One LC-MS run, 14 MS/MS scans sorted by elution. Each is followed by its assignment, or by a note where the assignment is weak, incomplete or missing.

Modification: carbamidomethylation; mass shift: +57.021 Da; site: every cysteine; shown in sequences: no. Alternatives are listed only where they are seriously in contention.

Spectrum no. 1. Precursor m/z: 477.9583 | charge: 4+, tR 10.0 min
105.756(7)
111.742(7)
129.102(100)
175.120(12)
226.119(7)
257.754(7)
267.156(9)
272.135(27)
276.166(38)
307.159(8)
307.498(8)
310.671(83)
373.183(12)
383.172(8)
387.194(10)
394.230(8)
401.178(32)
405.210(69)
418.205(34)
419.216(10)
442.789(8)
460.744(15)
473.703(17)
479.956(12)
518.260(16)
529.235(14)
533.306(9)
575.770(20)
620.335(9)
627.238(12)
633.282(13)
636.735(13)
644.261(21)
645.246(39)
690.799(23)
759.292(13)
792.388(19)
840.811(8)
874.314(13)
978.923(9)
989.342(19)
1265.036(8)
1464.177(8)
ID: none found
Measured neutral mass: 1907.804 Da

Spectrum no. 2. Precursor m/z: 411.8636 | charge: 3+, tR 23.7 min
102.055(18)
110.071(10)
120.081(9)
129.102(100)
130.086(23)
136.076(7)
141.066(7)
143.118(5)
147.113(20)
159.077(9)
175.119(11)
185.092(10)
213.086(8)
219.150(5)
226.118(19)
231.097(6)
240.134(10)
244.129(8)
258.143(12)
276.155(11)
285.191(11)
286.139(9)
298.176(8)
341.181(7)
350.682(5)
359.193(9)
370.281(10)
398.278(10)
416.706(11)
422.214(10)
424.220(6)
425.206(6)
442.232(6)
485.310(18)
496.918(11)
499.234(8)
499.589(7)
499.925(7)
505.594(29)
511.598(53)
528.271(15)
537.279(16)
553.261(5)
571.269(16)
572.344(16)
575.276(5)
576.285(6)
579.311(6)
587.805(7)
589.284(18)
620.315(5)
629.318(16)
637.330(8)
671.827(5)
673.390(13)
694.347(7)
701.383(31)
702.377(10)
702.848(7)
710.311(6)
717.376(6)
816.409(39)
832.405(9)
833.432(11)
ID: unassigned
Measured neutral mass: 1232.569 Da

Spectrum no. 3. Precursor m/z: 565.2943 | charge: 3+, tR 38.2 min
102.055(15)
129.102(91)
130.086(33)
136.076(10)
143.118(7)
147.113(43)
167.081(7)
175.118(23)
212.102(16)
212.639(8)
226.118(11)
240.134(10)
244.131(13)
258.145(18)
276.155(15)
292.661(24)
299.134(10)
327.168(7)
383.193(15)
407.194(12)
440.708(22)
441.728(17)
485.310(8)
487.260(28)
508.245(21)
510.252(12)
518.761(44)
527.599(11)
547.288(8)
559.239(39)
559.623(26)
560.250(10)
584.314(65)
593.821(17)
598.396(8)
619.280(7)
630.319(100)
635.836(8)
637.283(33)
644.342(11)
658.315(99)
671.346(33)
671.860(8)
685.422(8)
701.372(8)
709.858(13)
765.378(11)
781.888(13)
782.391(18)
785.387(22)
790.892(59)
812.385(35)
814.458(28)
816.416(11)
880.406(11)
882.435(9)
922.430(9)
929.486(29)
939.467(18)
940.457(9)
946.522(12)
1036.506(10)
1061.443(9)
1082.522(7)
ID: no reliable match
Measured neutral mass: 1692.861 Da
Seems to contain ions of: REESGVPGPNSPPTNR [z=3] - y1 175.118, y4 487.260, y5 584.314, b6 658.315, y6 671.346, y7 785.387, b8 812.385, y9 939.467

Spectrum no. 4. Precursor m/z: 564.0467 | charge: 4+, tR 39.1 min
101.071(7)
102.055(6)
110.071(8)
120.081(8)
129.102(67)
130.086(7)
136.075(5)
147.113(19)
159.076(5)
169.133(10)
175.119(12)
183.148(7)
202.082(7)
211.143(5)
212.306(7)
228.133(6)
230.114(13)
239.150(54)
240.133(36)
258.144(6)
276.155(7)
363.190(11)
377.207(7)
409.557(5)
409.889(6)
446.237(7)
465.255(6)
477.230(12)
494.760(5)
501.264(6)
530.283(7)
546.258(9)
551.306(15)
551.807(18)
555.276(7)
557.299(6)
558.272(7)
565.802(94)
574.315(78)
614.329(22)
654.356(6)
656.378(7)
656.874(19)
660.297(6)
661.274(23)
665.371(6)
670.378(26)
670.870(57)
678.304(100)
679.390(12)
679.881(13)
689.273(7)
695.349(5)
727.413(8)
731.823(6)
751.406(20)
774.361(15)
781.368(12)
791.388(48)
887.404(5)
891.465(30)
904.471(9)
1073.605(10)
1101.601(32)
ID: unknown
Measured neutral mass: 2252.158 Da

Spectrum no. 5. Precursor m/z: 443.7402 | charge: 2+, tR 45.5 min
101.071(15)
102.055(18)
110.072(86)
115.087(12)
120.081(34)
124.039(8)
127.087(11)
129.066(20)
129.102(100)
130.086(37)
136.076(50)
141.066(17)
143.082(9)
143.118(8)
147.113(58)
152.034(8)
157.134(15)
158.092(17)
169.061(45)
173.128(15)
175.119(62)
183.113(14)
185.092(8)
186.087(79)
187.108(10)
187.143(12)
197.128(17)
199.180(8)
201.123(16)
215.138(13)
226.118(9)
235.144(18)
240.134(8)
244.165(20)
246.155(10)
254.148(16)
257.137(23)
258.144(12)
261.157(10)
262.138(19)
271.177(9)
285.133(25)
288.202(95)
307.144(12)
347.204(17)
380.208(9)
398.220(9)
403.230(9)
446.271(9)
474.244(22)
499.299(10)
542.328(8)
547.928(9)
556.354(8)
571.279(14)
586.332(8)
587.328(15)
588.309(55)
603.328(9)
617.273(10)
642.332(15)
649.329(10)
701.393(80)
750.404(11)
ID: not identified
Measured neutral mass: 885.466 Da

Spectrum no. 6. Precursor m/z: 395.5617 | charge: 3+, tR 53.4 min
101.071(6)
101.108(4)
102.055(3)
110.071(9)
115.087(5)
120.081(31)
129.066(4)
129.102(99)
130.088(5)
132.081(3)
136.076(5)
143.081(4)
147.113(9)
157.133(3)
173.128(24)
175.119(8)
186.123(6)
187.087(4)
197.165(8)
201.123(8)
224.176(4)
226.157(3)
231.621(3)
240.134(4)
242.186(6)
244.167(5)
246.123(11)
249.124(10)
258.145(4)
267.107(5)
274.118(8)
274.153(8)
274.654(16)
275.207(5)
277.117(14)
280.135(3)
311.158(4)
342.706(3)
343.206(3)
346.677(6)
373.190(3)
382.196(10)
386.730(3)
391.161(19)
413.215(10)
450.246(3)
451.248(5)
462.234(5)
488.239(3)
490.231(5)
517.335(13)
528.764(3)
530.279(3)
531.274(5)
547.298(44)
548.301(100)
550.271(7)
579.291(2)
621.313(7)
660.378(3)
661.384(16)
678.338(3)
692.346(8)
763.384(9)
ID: not identified
Measured neutral mass: 1183.663 Da
Seems to contain ions of: FENVQSLAAAHHEK [z=4] - y1 147.113, b2 277.117, b3 391.161, y3 413.215, b4 490.231, y4 550.271, y5 621.313, y6 692.346, y7 763.384

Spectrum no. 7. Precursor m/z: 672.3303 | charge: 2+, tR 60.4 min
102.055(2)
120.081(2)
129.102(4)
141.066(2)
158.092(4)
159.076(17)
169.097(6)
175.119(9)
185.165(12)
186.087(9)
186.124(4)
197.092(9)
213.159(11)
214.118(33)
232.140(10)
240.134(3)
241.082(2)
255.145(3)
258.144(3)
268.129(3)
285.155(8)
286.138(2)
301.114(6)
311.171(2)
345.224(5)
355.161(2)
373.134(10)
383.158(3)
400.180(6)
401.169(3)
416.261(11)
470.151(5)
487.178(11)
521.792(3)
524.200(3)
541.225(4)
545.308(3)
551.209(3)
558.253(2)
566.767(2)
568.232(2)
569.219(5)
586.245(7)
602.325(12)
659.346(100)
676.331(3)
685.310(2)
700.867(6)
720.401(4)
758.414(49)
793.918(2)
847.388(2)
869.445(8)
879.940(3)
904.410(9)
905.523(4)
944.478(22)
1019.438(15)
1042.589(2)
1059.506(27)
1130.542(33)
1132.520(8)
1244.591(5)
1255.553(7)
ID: no peptide assigned
Measured neutral mass: 1342.646 Da

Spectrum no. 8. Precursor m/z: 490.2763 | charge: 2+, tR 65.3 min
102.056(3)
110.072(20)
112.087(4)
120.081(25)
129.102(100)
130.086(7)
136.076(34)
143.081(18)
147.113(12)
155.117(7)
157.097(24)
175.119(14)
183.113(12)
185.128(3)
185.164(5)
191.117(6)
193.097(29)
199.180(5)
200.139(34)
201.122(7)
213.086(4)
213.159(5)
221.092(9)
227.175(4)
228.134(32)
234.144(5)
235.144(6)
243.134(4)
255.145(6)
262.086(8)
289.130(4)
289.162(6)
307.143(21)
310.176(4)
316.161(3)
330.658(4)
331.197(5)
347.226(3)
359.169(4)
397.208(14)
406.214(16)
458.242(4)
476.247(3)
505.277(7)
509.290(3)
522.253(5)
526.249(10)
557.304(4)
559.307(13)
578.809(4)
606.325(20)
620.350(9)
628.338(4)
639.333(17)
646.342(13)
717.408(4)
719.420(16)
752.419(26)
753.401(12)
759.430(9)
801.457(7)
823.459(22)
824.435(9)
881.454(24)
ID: not identified
Measured neutral mass: 978.538 Da
Seems to contain ions of: VGAFTVVCK [z=2] - y1 147.113, b2 157.097, b3 228.134, y2 307.143, y3 406.214, b5 476.247, y4 505.277, y5 606.325, y6 753.401, y7 824.435, y8 881.454

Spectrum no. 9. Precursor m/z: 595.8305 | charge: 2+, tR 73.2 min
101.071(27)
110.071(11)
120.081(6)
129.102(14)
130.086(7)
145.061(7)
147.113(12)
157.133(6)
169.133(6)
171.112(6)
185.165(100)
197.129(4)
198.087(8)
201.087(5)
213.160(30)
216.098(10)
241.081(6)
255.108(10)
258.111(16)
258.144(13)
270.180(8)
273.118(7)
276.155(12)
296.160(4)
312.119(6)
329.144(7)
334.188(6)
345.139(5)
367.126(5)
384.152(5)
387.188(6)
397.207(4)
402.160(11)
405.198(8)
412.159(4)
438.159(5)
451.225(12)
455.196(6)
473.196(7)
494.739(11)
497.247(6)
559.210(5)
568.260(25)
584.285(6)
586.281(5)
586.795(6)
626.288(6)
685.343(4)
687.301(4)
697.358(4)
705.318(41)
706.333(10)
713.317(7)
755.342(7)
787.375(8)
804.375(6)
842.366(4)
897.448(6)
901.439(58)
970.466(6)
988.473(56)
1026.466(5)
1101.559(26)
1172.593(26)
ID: unknown
Measured neutral mass: 1189.646 Da
Seems to contain ions of: VLGSQEALSPVHYEEK [z=3] - y1 147.113, b2 213.160, b3 270.180, y2 276.155, y3 405.198, y4 568.260, y5 705.318, y7 901.439, y8 988.473, y9 1101.559, y10 1172.593

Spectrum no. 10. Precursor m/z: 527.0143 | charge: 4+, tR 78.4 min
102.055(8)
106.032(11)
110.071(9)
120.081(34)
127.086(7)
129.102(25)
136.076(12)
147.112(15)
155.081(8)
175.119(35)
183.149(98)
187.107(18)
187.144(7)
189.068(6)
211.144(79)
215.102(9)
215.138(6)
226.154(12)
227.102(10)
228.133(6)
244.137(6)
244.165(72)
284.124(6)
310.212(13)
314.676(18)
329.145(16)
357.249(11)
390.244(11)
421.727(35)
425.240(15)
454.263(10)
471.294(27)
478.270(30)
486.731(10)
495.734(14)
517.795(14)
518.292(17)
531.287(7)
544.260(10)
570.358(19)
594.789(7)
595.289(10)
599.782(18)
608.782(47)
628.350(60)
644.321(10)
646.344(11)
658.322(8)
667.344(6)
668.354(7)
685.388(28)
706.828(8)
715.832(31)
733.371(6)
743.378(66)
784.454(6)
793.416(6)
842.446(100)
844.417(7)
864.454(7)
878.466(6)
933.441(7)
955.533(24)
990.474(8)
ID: not identified
Measured neutral mass: 2104.028 Da

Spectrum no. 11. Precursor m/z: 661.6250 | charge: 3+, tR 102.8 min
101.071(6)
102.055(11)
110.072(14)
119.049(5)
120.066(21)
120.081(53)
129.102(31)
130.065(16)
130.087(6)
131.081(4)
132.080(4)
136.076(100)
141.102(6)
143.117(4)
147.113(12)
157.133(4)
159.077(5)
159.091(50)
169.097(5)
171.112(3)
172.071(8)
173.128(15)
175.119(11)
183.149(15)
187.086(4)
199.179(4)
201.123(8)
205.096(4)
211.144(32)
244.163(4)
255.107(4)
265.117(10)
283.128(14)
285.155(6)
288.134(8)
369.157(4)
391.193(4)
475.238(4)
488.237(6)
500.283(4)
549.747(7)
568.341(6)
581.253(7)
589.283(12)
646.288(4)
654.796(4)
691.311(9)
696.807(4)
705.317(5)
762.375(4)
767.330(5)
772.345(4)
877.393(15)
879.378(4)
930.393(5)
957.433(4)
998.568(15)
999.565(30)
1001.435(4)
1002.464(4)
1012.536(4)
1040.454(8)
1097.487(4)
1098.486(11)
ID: not identified
Measured neutral mass: 1981.853 Da

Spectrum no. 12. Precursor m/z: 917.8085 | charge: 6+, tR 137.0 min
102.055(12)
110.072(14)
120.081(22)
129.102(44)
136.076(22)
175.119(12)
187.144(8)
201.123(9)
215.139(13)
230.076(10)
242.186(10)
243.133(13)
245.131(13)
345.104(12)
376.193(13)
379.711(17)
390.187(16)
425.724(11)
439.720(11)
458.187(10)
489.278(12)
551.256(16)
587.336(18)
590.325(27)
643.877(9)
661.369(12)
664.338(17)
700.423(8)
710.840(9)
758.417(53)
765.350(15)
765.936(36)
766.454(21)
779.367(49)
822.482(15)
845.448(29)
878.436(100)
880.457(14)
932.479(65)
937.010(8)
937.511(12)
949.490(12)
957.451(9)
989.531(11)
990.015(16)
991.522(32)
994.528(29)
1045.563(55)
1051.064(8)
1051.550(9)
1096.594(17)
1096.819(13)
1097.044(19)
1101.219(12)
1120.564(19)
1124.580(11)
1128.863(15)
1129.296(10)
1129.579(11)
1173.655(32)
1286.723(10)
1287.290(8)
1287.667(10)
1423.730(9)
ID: not identified
Measured neutral mass: 5500.807 Da

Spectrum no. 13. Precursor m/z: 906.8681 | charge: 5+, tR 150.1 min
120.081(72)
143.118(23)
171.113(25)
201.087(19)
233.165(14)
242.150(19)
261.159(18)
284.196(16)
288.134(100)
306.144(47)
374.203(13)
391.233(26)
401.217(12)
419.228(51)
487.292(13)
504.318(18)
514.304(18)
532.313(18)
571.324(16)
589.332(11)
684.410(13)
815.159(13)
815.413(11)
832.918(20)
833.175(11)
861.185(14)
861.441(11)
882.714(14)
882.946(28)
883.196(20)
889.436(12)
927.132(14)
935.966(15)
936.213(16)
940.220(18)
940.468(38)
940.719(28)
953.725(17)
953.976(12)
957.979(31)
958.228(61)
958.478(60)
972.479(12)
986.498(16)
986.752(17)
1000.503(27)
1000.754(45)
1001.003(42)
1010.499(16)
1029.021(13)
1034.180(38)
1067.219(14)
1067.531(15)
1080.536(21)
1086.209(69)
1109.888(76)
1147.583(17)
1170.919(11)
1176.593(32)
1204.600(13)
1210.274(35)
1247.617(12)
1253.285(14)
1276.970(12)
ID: none found
Measured neutral mass: 4529.304 Da

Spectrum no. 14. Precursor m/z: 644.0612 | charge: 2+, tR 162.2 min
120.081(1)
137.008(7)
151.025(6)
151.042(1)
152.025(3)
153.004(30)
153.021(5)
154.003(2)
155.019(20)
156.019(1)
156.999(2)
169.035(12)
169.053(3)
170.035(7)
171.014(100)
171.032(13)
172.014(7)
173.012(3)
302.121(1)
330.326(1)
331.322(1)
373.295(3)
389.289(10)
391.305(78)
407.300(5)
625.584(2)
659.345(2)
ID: no confident match
Measured neutral mass: 1286.108 Da

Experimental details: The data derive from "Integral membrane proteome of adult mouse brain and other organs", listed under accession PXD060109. Sample origin: Mus musculus. Sample details: genotype: wild type; material: lung; extract: integral membrane fraction (carbonate-extracted); time: adult. Protease for the digest: trypsin.